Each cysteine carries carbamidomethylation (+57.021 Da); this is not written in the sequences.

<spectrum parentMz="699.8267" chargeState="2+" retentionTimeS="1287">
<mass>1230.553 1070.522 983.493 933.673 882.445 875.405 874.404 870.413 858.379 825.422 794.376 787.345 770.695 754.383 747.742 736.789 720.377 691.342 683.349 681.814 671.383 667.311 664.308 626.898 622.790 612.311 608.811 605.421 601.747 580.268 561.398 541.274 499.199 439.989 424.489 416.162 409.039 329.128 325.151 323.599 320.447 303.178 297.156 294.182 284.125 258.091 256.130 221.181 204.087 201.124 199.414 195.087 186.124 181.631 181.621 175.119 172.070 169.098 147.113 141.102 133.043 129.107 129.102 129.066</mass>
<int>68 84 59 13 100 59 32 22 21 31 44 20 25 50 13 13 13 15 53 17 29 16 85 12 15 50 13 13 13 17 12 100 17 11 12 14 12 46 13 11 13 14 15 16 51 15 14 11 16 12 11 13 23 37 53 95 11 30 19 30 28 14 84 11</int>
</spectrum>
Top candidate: APCSTGAAAAPGPDR
How sure: 99%
Mods: only the fixed ones
Calculated monoisotopic mass: 1397.6358 Da
Precursor mass error: +2.2 ppm
Matched intensity: 54%
Order taken from the database: P11-D14
Labelled peaks: internal-GA = 129.066, imm C(cam) = 133.043, a2 = 141.102, b2 = 169.098, y1 = 175.119, internal-PC = 258.091, internal-AAPG = 297.156, b3 = 329.128, b4 = 416.162, b5-H2O = 499.199, y5 = 541.274, y6 = 612.311, y14^2+ = 664.308, y7 = 683.349, y8 = 754.383, b9 = 787.345, y9 = 825.422, b10 = 858.379, y10 = 882.445, y11 = 983.493, y12 = 1070.522, y13 = 1230.553

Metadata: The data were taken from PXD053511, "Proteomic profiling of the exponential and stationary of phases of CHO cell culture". Sample: Cricetulus griseus. Conditions of this sample: strain: CHO-K1GS (non-antibody producing); material: cell pellet; medium: CD FortiCHO with 4 mM L-glutamine; treatment: cycloheximide before harvest; dose: 100 µg/ml for 5 min; time: 96 h (exponential phase). The peptides result from digestion with trypsin. Mass spectrometer Orbitrap Eclipse, fragmentation HCD.